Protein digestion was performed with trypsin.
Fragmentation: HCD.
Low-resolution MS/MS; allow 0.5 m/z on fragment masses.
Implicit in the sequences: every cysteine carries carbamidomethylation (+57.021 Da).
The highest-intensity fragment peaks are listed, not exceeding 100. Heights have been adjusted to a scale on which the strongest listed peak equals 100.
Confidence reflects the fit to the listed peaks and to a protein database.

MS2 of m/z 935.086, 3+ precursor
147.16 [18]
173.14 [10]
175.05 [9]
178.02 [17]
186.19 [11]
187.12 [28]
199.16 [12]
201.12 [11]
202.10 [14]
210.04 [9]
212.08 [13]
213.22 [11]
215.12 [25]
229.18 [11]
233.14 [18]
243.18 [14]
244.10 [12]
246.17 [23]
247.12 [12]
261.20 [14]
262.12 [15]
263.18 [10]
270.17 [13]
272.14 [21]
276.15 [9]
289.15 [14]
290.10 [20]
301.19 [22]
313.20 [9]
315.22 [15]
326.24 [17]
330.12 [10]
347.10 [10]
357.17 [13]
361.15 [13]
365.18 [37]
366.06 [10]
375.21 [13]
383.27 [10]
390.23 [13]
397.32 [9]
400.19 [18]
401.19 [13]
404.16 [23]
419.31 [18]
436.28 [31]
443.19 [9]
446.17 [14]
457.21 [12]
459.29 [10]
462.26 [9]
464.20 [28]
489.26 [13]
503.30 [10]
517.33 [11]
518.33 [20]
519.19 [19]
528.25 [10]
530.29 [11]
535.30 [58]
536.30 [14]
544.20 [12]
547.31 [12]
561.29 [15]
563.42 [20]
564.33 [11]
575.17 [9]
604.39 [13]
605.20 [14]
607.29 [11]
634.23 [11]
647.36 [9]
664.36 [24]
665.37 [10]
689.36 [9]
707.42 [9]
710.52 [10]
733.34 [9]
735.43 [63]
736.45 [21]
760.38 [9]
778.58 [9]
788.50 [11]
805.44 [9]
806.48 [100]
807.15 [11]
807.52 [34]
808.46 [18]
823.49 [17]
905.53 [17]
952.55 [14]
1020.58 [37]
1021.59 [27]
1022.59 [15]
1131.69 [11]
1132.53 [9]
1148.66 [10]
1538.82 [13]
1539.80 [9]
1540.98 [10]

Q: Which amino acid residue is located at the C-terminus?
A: K, that is, lysine.

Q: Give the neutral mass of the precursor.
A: M = (m/z − 1.00728) × 3 = 2802.236 Da.

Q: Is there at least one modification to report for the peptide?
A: No, there is none to report.

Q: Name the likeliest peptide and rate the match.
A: YSNVVFLEVDVDDCQDVAAECEVK [firm]

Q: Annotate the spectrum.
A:
147.16,y1
229.18,y2-NH3
246.17,y2
365.18,b3
366.06,b3 M+1
375.21,y3
436.28,a4
446.17,b4-H2O
464.20,b4
535.30,y4
536.30,y4 M+1
563.42,b5
647.36,y5-NH3
664.36,y5
665.37,y5 M+1
710.52,b6
735.43,y6
736.45,y6 M+1
805.44,b7-H2O
806.48,y7
823.49,b7
905.53,y8
952.55,b8
1020.58,y9
1021.59,y9 M+1
1148.66,y10 or b10-H2O
1538.82,y13
1539.80,y13 M+1

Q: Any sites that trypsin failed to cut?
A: Zero missed sites.